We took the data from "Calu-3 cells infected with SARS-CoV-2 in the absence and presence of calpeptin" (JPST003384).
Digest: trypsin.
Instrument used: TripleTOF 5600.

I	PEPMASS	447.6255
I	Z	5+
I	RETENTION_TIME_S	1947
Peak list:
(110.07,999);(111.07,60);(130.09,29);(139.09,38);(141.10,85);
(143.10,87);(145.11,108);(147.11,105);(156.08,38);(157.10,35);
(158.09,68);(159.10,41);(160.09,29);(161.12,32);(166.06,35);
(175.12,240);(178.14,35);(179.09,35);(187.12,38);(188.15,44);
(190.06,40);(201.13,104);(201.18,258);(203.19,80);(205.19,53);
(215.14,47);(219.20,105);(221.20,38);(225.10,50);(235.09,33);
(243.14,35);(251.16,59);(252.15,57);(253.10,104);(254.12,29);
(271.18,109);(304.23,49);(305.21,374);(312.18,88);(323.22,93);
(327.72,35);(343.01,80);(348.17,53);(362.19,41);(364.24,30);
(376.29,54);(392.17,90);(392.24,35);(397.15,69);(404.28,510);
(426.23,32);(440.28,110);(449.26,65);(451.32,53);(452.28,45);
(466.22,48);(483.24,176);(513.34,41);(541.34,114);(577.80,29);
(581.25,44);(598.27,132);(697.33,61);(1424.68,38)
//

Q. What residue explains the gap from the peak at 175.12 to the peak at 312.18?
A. Observed difference: 137.06. Matching residue: histidine (H). Residue mass: 137.06.

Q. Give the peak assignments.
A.
y1	175.12
y2	312.18
y4	483.24
y5	598.27
y6	697.33
b1	404.28
b2	541.34
b2++	271.18
b3++	327.72
b4++	392.24
b5++	449.26
b10	1424.68
y1-NH3	158.09
y4-NH3	466.22
y5-NH3	581.25
b8-H2O++	577.80
a1	376.29
a2	513.34
internal SH	225.10
internal HD	253.10
internal GSHD	397.15
imm. H	110.07
whole tag	305.21

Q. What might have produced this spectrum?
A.
  (+304.21)-VHLENMGSHDIVDGNHR (99%)

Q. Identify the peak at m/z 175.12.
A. The signal at m/z 175.12 is annotated y1: the last residue (R), charge 1+.